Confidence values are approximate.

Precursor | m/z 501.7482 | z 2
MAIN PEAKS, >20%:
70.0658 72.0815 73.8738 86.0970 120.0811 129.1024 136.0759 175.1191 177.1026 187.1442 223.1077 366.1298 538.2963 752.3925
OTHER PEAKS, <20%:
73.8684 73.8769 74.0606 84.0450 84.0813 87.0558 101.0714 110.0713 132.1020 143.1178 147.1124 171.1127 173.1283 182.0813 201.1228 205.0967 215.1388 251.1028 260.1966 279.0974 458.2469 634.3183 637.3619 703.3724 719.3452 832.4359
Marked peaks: 175.1191 [y1 +R] | 538.2963 [y4 +SYI] | 637.3619 [y5 +V] | 752.3925 [y6 +D] | 251.1028 [b2 +SY] | 366.1298 [b3 +D] | 223.1077 [a2] | 279.0974 [int YD] | 72.0815 [imm. V] | 86.0970 [imm. L/I] | 136.0759 [imm. Y]
Shortlist:
- SYDVSYIR - 90%
Mods: none
Formula: C45H67N11O15
Monoisotopic mass: 1001.4818 Da
Precursor error: +0.0 ppm
Explained intensity: 52%
Cleavages seen: 4 of 7
Protein match: Laminin subunit gamma-1 (NEMVEDRAFT_v1g119462, A7SIF3)

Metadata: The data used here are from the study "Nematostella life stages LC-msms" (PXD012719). The sample originates from Nematostella vectensis. The enzyme used for digestion was trypsin. Analysis was carried out on Q Exactive. Note that fragments of known charge are reported as if singly charged.